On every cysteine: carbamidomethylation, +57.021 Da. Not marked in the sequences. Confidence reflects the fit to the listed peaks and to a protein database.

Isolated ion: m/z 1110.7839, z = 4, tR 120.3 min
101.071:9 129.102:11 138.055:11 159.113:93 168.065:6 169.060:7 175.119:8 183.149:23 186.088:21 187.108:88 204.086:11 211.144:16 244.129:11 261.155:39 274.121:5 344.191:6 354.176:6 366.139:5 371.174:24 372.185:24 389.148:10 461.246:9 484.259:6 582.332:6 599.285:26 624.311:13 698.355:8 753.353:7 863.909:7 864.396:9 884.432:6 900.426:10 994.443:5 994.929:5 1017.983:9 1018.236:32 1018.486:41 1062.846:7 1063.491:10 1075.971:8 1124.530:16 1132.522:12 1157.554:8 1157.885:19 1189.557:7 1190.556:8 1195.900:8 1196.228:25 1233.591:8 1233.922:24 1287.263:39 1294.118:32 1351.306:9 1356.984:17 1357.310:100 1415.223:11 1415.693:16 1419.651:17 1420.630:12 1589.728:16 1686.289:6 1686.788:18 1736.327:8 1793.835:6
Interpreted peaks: 175.119: y1 +R; 461.246: y4 +SAQ; 624.311: y5 +Y; 753.353: y6 +E; 900.426: y7 +F; 1063.491: y8 +Y; 1419.651: y12; 1589.728: y14 +GL; 863.909: y15²⁺ +H; 994.443: y17²⁺ +TC; 1075.971: y18²⁺ +Y; 1132.522: y19²⁺ +L; 1294.118: y22²⁺ +PLI; 1686.289: y30²⁺; 1124.530: y30³⁺; 1157.554: y31³⁺ +V; 1195.900: y32³⁺ +D; 1233.591: y33³⁺ +L; 1356.984: y36³⁺ +PLC; 187.108: b2 +SV; 244.129: b3 +G; 372.185: b4 +Q; 582.332: b6 +PL; 354.176: b4-H2O; 159.113: a2; 344.191: a4; 183.149: PL-CO internal; 186.088: GQ internal; 211.144: PL internal; 274.121: LC internal; 371.174: PLC internal; 389.148: CLD internal; 484.259: PLCL internal; 599.285: PLCLD internal; 698.355: PLCLDV internal; 101.071: imm. Q; 1157.885: y31³⁺ M+1; 1196.228: y32³⁺ M+1; 1233.922: y33³⁺ M+1; 1686.788: y30²⁺ M+1
Suggested sequence: SVGQPLCLDVGENNQGGKPLILYTCHGLGGNQYFEYSAQR
Match probability: 0.99
Alternative assignments: none found
Precursor error: +0.0 ppm; Share of listed intensity explained: 62%; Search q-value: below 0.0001; Source protein: Polypeptide N-acetylgalactosaminyltransferase 3 (Galnt3, P70419); Observed mass: 4439.106 Da; Order not shown by the fragments: S1-V2, P5-L6, G11-K18, P19-I21, T24-C25, G27-L28, G29-Q32, S37-Q39

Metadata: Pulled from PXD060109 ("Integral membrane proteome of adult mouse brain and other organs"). Sample source (organism): Mus musculus. Conditions of this sample: genotype: wild type; material: kidney; extract: integral membrane fraction (carbonate-extracted); time: adult. Proteolytic enzyme: trypsin.